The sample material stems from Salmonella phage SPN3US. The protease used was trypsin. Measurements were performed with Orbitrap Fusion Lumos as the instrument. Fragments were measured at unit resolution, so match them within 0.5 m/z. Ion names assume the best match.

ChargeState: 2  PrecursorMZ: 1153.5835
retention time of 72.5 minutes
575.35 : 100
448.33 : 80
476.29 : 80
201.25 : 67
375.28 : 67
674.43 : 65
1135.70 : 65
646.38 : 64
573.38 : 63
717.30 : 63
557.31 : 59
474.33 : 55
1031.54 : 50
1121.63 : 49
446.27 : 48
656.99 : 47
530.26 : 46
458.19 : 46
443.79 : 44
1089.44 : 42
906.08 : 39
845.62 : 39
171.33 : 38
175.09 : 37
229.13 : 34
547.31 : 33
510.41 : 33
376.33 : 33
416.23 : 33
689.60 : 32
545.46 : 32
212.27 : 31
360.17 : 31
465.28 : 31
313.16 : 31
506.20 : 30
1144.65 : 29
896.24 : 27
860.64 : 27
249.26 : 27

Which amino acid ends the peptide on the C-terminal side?
Lysine [K].

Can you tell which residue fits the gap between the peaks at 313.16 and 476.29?
They sit 163.13 apart, and that matches tyrosine (Y) (residue mass 163.06).

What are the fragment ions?
ion	m/z
y3 +NVK	360.17
y4 +K[+57.0215]	545.46
y5 +T	646.38
y6 +A	717.30
y7 +Q	845.62
y8 +W	1031.54
b4	313.16
b5 +Y	476.29
b6 +V	575.35
b7 +V	674.43
b8 +W	860.64
b5-18	458.19
b6-18	557.31
a2	171.33
p-18^2	1144.65

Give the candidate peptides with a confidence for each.
TPGGYVVWDTGAAWQATK[+57.0215]NVK, strong, 90%

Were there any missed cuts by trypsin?
Zero.

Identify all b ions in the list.
b4, b5, b6, b7 and b8.

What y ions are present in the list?
y3, y4, y5, y6, y7 and y8.

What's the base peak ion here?
m/z 575.35 = b6; the first 6 residues (TPGGYV), charge 1+.